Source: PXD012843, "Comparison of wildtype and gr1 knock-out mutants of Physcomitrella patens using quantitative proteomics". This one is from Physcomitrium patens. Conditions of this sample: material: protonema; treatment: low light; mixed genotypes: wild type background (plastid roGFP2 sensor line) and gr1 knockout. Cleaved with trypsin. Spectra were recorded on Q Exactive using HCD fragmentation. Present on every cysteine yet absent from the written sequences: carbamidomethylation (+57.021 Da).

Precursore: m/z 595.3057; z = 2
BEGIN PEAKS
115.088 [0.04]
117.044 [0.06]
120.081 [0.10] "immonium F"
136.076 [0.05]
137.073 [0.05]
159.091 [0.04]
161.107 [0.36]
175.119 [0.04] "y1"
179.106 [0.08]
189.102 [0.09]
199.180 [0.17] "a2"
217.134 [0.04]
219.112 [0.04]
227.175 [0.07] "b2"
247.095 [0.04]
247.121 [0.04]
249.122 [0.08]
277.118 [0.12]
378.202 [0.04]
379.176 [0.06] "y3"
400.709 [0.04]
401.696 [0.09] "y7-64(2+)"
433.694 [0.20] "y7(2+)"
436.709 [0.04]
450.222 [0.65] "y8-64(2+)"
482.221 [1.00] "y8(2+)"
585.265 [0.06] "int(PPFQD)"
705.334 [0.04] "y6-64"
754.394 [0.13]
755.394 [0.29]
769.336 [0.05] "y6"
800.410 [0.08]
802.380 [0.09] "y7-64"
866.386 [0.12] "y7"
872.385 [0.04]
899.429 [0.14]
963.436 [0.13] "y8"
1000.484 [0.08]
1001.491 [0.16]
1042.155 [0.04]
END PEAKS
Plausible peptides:
- IIPPFQDGM[Oxidation]R - firm, 99%
Mods: oxidation on M9
Formula: C53H84N14O15S
Theoretical neutral mass: 1188.5961 Da
Cleavages seen: 5 of 9
From protein: Uncharacterized protein (LOC112285886, A0A2K1LAP2)
Position in protein: 385-394